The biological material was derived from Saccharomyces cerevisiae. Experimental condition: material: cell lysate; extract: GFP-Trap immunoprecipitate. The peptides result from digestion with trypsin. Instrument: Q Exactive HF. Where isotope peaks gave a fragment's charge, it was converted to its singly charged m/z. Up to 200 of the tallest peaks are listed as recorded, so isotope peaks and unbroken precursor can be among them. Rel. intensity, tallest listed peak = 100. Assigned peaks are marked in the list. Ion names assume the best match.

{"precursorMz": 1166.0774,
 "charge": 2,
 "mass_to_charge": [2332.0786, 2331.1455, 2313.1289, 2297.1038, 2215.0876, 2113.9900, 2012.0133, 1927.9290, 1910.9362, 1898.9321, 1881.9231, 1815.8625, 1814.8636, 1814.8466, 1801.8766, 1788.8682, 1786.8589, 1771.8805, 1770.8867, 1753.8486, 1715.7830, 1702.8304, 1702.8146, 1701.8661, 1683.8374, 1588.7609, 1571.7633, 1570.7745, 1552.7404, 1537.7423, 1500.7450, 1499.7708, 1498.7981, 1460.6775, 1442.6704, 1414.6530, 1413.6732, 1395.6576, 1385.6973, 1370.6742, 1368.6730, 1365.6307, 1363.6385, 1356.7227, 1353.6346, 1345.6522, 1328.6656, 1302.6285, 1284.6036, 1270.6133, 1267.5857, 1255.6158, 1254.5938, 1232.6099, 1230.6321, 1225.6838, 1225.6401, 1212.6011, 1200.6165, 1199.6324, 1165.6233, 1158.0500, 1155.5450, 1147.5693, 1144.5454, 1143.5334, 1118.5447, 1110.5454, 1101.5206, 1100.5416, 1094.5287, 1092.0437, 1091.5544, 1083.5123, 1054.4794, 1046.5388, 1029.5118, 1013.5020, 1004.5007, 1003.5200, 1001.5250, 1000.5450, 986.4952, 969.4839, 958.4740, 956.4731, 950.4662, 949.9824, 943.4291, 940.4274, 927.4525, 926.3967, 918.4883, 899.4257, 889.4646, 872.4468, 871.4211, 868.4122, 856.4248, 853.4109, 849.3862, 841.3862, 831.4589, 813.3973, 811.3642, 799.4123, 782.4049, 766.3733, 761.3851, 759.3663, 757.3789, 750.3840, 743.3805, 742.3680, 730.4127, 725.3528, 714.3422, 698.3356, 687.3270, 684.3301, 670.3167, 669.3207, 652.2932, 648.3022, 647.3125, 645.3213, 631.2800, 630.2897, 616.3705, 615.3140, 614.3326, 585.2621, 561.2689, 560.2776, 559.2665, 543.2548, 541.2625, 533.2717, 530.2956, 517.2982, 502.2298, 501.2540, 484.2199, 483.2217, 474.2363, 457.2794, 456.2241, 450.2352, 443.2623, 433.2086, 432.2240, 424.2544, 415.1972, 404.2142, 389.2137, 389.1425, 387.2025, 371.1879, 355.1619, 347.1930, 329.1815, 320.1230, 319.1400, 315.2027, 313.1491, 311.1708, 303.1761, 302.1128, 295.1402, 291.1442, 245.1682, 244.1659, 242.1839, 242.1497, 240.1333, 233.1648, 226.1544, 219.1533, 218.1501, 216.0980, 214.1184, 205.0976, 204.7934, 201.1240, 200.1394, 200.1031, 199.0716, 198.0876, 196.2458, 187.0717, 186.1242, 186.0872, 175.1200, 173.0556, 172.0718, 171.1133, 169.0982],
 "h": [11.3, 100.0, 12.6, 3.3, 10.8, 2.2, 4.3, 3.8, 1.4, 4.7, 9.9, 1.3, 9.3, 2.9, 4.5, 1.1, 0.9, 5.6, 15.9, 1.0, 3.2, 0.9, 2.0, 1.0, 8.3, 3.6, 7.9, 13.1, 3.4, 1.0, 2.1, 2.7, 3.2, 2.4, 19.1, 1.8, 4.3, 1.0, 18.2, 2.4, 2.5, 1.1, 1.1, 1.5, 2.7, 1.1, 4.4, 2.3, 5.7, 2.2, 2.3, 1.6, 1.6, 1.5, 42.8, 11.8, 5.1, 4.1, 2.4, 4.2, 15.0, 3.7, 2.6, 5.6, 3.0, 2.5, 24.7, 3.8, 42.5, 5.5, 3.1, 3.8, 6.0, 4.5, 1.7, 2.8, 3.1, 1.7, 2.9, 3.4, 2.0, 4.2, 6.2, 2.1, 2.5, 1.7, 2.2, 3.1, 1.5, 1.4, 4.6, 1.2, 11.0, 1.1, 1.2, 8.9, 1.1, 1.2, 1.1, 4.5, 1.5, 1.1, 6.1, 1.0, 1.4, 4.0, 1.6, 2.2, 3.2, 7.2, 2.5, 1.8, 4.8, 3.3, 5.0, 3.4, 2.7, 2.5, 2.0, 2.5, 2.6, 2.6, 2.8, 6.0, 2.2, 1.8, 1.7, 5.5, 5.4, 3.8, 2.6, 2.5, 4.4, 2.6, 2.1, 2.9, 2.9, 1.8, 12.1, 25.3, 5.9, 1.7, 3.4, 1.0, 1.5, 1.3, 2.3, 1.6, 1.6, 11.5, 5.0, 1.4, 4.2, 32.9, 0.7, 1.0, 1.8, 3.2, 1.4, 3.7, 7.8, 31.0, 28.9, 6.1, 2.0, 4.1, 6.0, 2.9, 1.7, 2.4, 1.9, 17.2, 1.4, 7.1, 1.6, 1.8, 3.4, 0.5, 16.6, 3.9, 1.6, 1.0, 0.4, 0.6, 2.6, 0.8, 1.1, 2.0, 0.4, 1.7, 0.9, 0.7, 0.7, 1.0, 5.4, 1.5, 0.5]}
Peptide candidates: unassigned
Observed mass: 2330.140 Da